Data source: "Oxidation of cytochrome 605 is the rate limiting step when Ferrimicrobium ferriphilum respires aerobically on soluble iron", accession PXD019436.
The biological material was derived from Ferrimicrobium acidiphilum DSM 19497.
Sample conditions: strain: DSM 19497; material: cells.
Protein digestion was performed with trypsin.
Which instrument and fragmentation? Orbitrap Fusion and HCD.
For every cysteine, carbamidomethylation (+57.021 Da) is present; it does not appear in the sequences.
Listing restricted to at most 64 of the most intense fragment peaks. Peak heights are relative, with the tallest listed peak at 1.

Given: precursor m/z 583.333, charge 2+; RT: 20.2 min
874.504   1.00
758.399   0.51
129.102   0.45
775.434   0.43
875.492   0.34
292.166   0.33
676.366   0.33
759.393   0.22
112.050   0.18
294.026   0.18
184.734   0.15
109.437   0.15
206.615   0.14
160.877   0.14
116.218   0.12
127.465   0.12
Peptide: YKVVSGLTNGK
Probability: 0.90
Monoisotopic mass: 1164.6503 Da | Backbone bonds with an ion: 3 of 10 | Protein match: Heme-binding protein A (hbpA, A0A0D8FTQ9) | Residues: 271-281 | Measured neutral mass: 1164.651 Da | Stretches of unproven order: Y1-K2, S5-K11
Interpreted peaks:
676.366,y7
775.434,y8
874.504,y9
292.166,b2
129.102,y1-H2O
758.399,y8-NH3